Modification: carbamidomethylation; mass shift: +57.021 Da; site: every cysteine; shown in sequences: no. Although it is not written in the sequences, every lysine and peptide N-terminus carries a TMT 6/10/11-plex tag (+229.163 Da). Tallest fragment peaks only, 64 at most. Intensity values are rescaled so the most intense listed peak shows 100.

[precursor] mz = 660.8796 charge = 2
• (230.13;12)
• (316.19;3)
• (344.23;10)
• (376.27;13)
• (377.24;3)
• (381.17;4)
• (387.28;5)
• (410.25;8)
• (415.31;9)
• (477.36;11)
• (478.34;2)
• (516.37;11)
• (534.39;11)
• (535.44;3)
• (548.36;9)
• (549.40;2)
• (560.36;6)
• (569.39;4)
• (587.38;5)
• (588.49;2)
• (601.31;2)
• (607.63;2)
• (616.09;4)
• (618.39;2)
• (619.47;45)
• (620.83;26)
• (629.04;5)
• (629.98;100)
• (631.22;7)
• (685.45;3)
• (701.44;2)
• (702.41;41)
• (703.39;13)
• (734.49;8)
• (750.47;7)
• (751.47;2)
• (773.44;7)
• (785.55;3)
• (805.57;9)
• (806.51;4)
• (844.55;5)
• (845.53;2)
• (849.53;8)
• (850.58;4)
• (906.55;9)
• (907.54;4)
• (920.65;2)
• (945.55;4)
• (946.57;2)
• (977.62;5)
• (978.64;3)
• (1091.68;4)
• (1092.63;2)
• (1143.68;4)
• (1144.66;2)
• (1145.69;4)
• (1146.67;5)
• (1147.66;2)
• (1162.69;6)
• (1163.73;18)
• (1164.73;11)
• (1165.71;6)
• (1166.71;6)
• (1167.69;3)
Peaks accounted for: a1 316.19, b1 344.23, y1 376.27, y1+i 377.24, a2 387.28, b2 415.31, y2 477.36, y2+i 478.34, b3 516.37, y3 548.36, y3+i 549.40, b4-H2O 569.39, b4 587.38, b4+i 588.49, y4 619.47, b5-NH3 685.45, b5 702.41, b5+i 703.39, y5 734.49, b6 773.44, y6 805.57, y6+i 806.51, b7 844.55, b7+i 845.53, y7 906.55, y7+i 907.54, b8 945.55, b8+i 946.57, y8 977.62, y8+i 978.64
Candidate peptides:
1. NATADAATK 0.99
Modifications: only the fixed ones | Molecular formula: C50[13C]8H99N13[15N]2O19 | Theoretical neutral mass: 1319.7451 Da | Explained intensity: 46% | Measured neutral mass: 1319.745 Da | Residues whose order the peaks leave open: none

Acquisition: Organism(s): Pelagomonas calceolata. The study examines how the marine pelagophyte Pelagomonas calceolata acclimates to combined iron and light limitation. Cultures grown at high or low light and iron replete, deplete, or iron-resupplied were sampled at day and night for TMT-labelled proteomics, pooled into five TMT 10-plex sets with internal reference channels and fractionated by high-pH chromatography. Sample details: strain: CCMP1756; material: cells; medium: Aquil synthetic seawater; mixed conditions: iron replete, deplete and resupply at high and low light, day and night, plus pooled reference; fraction: 4. The peptides come from proteins digested with trypsin. Spectra were acquired by CID fragmentation; the instrument was LTQ Orbitrap Velos. Fragment masses are of low resolution, good to about 0.5 m/z.